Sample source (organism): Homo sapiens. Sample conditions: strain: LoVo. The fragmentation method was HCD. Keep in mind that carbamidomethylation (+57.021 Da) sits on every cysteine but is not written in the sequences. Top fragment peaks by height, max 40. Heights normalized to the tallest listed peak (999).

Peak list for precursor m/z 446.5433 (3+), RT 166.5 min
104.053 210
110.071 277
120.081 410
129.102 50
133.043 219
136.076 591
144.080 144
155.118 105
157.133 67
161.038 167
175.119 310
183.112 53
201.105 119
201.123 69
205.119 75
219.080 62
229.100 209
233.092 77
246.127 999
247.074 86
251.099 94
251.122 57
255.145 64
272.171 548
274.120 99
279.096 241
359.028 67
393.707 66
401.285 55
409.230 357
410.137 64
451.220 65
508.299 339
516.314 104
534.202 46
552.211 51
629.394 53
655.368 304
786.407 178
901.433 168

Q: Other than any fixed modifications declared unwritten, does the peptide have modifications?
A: No, there is none to report.

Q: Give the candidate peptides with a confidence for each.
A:
1. CIYDMFVHPR, 99%

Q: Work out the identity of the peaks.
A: 175.119 = y1 | 272.171 = y2 | 409.230 = y3 | 205.119 = y3(2+) | 508.299 = y4 | 655.368 = y5 | 786.407 = y6 | 393.707 = y6(2+) | 901.433 = y7 | 451.220 = y7(2+) | 274.120 = b2 | 552.211 = b4 | 255.145 = y2-17 | 534.202 = b4-18 | 133.043 = a1 | 246.127 = a2 | 219.080 = int DM-28 | 247.074 = int DM | 279.096 = int YD | 410.137 = int YDM | 104.053 = immonium M | 110.071 = immonium H | 120.081 = immonium F | 136.076 = immonium Y

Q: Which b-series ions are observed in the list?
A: b2 and b4.

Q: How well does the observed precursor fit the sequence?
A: The error is +1.8 ppm relative to the theoretical m/z of 446.5425.

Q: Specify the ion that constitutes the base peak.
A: Peak at m/z 246.127, assigned a2: the first 2 residues (CI), charge 1+, minus CO.

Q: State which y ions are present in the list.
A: y1, y2, y3, y4, y5, y6 and y7.